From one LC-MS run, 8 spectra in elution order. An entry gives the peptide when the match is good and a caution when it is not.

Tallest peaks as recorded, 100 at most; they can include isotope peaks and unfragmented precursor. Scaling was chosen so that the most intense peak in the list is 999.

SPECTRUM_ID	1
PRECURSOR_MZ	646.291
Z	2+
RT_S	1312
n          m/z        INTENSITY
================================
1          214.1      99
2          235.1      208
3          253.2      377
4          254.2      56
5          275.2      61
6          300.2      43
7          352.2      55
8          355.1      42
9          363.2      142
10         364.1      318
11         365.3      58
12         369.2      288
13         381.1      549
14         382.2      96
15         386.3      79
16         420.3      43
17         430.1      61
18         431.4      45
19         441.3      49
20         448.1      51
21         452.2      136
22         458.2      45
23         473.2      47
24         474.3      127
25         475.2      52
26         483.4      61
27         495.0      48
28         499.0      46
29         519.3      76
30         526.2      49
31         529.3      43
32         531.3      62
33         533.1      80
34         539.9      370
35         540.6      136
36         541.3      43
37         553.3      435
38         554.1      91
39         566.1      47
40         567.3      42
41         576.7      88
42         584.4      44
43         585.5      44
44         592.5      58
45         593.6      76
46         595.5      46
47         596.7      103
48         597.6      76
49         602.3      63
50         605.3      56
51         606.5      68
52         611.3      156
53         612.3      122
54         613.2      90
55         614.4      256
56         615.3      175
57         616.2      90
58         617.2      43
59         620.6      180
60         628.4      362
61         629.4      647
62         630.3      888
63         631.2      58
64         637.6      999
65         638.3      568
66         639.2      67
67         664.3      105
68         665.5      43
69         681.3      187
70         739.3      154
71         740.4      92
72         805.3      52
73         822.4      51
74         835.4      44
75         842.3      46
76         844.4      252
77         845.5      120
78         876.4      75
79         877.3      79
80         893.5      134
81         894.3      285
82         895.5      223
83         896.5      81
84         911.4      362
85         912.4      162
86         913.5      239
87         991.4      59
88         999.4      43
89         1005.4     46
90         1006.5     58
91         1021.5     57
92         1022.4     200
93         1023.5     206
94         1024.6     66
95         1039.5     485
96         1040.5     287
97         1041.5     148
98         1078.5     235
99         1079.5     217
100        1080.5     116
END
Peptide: VNSM[+15.9949]YQTAQPH
Estimated confidence: 0.99
Could also be: -
Taxon: Escherichia coli
Annotated peaks:
214.1: b2
235.1: y2-H2O
253.2: y2
363.2: y3-H2O
381.1: y3
382.2: y3 isotope
420.3: a4
430.1: b4-H2O
448.1: b4
452.2: y4
539.9: y9^2+
553.3: y5
554.1: y5 isotope
596.7: y10^2+
611.3: b5
637.6: precursor-H2O^2+
664.3: y6-NH3
665.5: y6-NH3 isotope
681.3: y6
739.3: b6
740.4: b6 isotope
822.4: b7-H2O
844.4: y7
845.5: y7 isotope
893.5: b8-H2O
894.3: b8-NH3
911.4: b8
912.4: b8 isotope
991.4: y8
1021.5: b9-H2O
1022.4: b9-NH3
1039.5: b9
1040.5: b9 isotope
1078.5: y9

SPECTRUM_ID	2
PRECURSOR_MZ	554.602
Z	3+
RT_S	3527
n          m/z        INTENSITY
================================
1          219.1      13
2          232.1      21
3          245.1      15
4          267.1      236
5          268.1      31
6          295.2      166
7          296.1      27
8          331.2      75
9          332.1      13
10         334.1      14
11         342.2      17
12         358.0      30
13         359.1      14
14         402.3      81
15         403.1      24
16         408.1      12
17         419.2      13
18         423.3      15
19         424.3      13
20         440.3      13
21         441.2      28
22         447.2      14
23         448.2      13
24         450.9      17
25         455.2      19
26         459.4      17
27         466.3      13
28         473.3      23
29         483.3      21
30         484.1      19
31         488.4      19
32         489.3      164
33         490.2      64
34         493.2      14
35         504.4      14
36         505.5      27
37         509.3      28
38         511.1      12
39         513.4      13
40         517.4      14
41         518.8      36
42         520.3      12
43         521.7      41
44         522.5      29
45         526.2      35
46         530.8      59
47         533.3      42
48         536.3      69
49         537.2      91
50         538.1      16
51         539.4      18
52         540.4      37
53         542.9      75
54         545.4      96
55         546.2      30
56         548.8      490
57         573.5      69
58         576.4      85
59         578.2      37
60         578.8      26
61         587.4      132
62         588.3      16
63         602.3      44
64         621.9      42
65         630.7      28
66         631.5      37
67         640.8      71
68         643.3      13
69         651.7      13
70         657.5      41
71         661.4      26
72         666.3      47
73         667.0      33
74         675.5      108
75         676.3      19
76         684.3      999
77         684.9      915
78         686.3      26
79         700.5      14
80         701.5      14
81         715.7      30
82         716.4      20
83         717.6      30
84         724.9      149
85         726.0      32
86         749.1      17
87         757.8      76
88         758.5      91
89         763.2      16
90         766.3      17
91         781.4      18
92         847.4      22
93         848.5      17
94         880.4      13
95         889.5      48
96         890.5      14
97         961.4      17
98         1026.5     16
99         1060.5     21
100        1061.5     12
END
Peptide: FFSEDRYDLSAVGR
Estimated confidence: 0.99
Could also be: -
Taxon: Escherichia coli
Annotated peaks:
232.1: y2
267.1: a2
295.2: b2
331.2: y3
402.3: y4
403.1: y4 isotope
473.3: b7^2+
489.3: y5
490.2: y5 isotope
518.8: y9^2+
530.8: b8^2+
548.8: precursor-H2O^3+
576.4: y10^2+
587.4: b9^2+
602.3: y6
640.8: y11^2+
666.3: b11^2+
675.5: y12-H2O^2+
684.3: y12^2+
757.8: y13^2+
1060.5: b8
1061.5: b8 isotope

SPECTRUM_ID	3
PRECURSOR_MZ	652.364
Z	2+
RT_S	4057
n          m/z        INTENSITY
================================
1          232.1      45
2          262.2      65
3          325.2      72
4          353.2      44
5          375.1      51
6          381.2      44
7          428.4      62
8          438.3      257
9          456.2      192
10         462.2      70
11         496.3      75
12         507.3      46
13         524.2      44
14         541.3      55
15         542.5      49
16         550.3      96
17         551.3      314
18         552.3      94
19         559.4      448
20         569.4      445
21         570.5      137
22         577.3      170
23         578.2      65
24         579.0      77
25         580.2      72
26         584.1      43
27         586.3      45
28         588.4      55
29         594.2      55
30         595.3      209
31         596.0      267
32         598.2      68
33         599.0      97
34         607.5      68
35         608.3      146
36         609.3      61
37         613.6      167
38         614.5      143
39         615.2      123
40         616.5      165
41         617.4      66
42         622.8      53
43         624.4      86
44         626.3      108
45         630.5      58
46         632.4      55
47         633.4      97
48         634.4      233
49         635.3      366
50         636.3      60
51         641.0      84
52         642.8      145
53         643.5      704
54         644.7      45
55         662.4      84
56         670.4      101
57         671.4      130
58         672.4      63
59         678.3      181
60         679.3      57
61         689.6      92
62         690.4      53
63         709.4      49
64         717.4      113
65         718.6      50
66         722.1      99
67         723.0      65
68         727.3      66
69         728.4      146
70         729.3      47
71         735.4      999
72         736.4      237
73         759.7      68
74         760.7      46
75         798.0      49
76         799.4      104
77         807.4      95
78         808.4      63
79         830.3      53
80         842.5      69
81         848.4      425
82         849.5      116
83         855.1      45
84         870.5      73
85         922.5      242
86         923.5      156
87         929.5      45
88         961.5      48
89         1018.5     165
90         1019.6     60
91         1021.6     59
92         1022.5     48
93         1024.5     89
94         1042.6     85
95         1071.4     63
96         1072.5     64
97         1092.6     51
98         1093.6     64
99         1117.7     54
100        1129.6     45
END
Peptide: SVVGLLGTDSISR
Estimated confidence: 0.99
Could also be: -
Taxon: Escherichia coli
Annotated peaks:
262.2: y2
325.2: b4-H2O
375.1: y3
428.4: a5
438.3: b5-H2O
456.2: b5
462.2: y4
541.3: a6
551.3: b6-H2O
552.3: b6-H2O isotope
559.4: y11^2+
569.4: b6
570.5: b6 isotope
577.3: y5
578.2: y5 isotope
608.3: b7-H2O
609.3: b7-H2O isotope
626.3: b7
643.5: precursor-H2O^2+
678.3: y6
679.3: y6 isotope
709.4: b8-H2O
727.3: b8
735.4: y7
736.4: y7 isotope
830.3: y8-H2O
842.5: b9
848.4: y8
849.5: y8 isotope
929.5: b10
961.5: y9
1018.5: y10
1019.6: y10 isotope
1024.5: b11-H2O
1042.6: b11
1117.7: y11
1129.6: b12

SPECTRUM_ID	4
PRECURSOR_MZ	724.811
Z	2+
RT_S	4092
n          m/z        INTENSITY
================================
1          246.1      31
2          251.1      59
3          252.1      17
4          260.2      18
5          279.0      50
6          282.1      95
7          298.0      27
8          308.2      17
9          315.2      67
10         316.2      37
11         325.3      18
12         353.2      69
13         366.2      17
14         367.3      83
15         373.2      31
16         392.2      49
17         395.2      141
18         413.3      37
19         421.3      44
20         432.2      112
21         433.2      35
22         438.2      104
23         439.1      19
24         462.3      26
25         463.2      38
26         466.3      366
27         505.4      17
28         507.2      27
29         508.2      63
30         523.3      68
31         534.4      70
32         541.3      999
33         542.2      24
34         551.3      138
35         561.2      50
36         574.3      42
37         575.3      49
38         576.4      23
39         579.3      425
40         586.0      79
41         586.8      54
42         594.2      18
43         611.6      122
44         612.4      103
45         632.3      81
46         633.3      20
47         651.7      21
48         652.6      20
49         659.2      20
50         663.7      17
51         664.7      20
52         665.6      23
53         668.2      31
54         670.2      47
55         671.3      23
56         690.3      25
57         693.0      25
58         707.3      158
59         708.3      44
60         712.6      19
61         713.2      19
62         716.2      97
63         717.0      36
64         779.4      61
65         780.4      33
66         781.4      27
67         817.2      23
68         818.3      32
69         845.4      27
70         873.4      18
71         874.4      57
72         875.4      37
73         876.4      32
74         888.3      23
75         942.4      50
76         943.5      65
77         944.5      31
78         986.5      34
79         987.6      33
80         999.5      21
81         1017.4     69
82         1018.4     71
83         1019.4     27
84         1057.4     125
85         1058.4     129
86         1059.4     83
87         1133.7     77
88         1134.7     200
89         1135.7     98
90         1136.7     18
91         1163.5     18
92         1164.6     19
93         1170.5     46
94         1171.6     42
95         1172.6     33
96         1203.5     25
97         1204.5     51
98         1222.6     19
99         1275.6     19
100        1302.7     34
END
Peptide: DYIDYM[+15.9949]AEWAR
Estimated confidence: 0.90
Could also be: -
Taxon: Escherichia coli
Annotated peaks:
246.1: y2
251.1: a2
279.0: b2
392.2: b3
432.2: y3
433.2: y3 isotope
507.2: b4
561.2: y4
632.3: y5
633.3: y5 isotope
670.2: b5
671.3: b5 isotope
779.4: y6
780.4: y6 isotope
817.2: b6
888.3: b7
942.4: y7
999.5: b8-H2O
1017.4: b8
1057.4: y8
1170.5: y9
1171.6: y9 isotope
1203.5: b9

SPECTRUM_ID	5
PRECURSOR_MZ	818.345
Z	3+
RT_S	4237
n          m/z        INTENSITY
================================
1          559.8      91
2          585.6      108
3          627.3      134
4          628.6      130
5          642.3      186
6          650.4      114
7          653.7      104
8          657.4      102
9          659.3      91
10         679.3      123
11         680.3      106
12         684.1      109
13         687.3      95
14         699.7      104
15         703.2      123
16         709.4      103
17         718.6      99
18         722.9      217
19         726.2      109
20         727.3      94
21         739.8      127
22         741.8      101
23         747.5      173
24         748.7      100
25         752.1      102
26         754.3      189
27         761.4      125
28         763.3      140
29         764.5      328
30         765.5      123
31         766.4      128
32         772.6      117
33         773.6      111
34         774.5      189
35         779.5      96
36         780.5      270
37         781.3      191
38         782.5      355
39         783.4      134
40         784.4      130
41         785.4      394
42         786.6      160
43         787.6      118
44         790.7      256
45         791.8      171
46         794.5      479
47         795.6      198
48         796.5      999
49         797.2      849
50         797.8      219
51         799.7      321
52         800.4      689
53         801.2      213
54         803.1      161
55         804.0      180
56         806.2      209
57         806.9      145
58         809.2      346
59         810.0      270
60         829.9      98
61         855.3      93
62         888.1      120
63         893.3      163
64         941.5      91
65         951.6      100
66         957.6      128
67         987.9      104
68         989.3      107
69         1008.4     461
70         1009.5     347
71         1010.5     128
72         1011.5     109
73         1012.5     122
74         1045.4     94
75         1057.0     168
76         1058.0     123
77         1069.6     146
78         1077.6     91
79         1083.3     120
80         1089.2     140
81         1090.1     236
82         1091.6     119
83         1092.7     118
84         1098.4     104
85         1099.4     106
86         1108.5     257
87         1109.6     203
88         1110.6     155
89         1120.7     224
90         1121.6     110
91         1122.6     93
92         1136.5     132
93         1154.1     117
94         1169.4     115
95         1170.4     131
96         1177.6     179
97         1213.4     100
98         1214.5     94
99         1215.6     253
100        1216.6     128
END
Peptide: WHC[+57.0215]LEENEAM[+15.9949]QDVDDFELR picked at isotope +1
Estimated confidence: 0.98
Could also be: -
Taxon: Escherichia coli
Annotated peaks:
642.3: y10^2+
679.3: y5
722.9: b11^2+
726.2: b5
780.5: b12^2+
794.5: y6
795.6: y6 isotope
799.7: y13^2+
829.9: b13^2+
855.3: b6
893.3: y7
1008.4: y8
1009.5: y8 isotope
1098.4: b8
1136.5: y9
1169.4: b9

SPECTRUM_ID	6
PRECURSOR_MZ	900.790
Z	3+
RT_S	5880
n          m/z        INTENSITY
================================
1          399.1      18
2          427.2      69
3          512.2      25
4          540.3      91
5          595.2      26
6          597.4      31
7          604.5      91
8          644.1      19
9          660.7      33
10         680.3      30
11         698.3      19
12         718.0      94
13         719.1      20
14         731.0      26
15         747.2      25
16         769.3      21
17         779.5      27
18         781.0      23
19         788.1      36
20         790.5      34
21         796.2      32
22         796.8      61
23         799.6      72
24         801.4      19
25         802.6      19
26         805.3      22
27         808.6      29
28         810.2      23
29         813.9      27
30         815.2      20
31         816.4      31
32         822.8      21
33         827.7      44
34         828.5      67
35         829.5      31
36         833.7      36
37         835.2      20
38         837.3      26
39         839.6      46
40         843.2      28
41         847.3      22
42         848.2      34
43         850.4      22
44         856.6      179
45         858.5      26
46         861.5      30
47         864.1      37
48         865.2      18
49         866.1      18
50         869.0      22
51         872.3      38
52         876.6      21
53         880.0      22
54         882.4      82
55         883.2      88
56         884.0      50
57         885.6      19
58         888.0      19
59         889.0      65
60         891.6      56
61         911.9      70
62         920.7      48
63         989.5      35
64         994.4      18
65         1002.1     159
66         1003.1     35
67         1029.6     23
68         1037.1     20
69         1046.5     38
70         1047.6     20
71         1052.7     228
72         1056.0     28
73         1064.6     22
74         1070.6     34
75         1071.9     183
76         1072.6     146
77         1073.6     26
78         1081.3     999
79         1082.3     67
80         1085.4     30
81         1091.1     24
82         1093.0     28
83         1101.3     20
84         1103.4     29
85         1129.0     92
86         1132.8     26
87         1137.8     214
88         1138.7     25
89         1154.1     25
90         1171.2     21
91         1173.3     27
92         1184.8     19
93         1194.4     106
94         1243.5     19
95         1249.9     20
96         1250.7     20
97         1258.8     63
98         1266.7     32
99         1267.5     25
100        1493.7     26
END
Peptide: AIELLGTM[+31.9898]QGGYNIHPLIDALDDAK
Estimated confidence: 0.90
Could also be: -
Taxon: Escherichia coli
Annotated peaks:
427.2: b4
540.3: b5
597.4: b6
604.5: y11^2+
718.0: y13^2+
799.6: y14^2+
856.6: y16^2+
861.5: b8
989.5: b9
1002.1: y18^2+
1046.5: b10
1047.6: b10 isotope
1052.7: y19^2+
1071.9: y20-H2O^2+
1081.3: y20^2+
1103.4: b11
1129.0: y21-NH3^2+ or y21-H2O^2+
1137.8: y21^2+
1194.4: y22^2+
1258.8: y23^2+
1266.7: b12
1267.5: b12 isotope
1493.7: b14

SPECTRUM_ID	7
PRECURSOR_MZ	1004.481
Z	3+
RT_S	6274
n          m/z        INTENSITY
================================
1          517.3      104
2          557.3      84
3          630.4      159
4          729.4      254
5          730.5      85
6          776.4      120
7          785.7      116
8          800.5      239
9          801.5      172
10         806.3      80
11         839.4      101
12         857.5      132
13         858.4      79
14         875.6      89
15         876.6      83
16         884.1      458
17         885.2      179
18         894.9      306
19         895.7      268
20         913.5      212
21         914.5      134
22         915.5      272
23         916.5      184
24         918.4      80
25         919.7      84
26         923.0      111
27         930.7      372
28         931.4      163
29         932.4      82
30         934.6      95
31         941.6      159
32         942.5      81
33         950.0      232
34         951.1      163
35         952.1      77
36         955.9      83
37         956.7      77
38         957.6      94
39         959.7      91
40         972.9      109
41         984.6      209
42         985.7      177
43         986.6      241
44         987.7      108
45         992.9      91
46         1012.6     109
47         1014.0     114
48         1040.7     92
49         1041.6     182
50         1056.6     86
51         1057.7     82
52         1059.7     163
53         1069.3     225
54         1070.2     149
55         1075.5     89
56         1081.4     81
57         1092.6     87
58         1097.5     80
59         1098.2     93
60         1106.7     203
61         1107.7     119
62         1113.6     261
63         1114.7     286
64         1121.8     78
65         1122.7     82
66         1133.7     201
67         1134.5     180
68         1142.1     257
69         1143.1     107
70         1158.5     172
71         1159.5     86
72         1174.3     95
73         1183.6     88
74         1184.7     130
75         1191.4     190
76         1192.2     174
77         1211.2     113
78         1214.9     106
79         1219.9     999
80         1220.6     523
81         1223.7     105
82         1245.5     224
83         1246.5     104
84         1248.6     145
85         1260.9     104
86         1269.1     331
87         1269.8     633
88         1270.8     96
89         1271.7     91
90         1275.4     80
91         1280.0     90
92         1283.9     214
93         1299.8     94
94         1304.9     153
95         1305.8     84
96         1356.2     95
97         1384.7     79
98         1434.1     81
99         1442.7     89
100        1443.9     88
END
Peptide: none found

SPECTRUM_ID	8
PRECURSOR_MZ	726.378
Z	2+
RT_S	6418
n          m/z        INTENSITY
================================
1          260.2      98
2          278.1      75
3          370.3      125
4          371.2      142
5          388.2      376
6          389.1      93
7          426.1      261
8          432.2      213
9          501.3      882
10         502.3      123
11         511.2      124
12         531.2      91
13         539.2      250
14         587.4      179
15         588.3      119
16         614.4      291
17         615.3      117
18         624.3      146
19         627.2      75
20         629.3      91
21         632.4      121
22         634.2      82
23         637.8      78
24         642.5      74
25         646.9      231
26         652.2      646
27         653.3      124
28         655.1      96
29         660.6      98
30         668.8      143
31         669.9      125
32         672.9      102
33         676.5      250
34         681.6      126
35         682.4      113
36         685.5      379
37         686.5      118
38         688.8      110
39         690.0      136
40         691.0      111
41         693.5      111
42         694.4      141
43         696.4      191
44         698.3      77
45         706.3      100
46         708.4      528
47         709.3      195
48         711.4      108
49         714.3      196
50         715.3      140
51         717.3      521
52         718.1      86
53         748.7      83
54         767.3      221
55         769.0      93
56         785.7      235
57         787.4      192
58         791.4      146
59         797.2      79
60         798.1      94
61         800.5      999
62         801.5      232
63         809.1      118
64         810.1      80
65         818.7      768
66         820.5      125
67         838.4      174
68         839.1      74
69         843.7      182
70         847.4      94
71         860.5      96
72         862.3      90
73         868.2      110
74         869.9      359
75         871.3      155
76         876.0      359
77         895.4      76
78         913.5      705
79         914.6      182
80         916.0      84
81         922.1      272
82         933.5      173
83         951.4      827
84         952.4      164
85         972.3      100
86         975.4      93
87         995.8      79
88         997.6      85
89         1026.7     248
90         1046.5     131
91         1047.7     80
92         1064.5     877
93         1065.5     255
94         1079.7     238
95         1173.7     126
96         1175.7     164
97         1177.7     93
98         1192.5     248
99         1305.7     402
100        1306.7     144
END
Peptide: DM[+31.9898]M[+15.9949]LLDALIQLK
Estimated confidence: 0.90
Could also be: -
Taxon: Escherichia coli
Annotated peaks:
260.2: y2
370.3: y3-H2O
371.2: y3-NH3
388.2: y3
389.1: y3 isotope
426.1: b3
501.3: y4
502.3: y4 isotope
511.2: a4
539.2: b4
587.4: y10^2+
614.4: y5
615.3: y5 isotope
624.3: a5
634.2: b5-H2O
652.2: b5
653.3: b5 isotope
685.5: y6
686.5: y6 isotope
717.3: precursor-H2O^2+
767.3: b6
800.5: y7
801.5: y7 isotope
838.4: b7
913.5: y8
914.6: y8 isotope
933.5: b8-H2O
951.4: b8
952.4: b8 isotope
1026.7: y9
1046.5: b9-H2O
1064.5: b9
1065.5: b9 isotope
1173.7: y10
1192.5: b10
1305.7: b11
1306.7: b11 isotope

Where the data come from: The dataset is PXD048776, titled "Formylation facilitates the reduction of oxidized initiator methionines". Taxonomy: Escherichia coli. In vitro reduction of oxidized formylated substrate by MsrA or MsrB; peptides analysed on a 30 cm C18 nanoLC column with an Easy nLC-1200 coupled to an Orbitrap Fusion Lumos, positive mode, data-dependent acquisition with CID ion-trap MS2. Sample details: method: C18 nanoLC, Orbitrap Fusion Lumos, positive mode, DDA CID. The protein sample was treated with trypsin for digestion. Spectra were acquired by CID fragmentation. Fragment m/z values are accurate only to about 0.5.